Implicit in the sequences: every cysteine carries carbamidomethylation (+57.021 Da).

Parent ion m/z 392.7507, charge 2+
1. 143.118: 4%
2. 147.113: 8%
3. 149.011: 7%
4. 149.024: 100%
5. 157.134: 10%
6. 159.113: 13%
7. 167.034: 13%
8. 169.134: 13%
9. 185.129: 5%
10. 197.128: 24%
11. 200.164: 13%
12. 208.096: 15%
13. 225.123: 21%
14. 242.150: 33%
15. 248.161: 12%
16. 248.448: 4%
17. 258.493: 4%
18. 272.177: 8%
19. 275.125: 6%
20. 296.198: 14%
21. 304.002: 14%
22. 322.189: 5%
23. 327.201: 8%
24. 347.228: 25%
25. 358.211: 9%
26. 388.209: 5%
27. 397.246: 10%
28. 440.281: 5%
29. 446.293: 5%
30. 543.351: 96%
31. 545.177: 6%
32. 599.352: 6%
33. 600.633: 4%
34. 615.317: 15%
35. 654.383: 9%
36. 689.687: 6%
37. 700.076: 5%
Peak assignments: 147.113 y1 +K | 248.161 y2 +T | 347.228 y3 +V | 446.293 y4 +V | 543.351 y5 +P | 272.177 y5(2+) | 242.150 b2 +LQ | 654.383 y6-NH3 | 327.201 y6-H2O(2+) | 225.123 b2-NH3 | 169.134 int. PV-CO | 197.128 int. PV | 296.198 int. PVV | 397.246 int. PVVT
First choice: LQPVVTK
Estimated probability: 99%
Modified residues: none
Calculated mass: 783.4854 Da
Error: +1.8 ppm
Matched intensity: 51%
Cleavages seen: 5 of 6
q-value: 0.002
Precursor neutral mass: 783.487 Da

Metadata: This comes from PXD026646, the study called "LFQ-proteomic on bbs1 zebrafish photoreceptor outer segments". The specimen is from Danio rerio. Conditions of this sample: material: photoreceptor outer segments (retina); genotype: bbs1 knockout; time: adult, 5 months; extract: sucrose gradient enriched outer segments. Proteolysis was carried out with trypsin. Fragmentation by HCD; spectra measured on Q Exactive HF.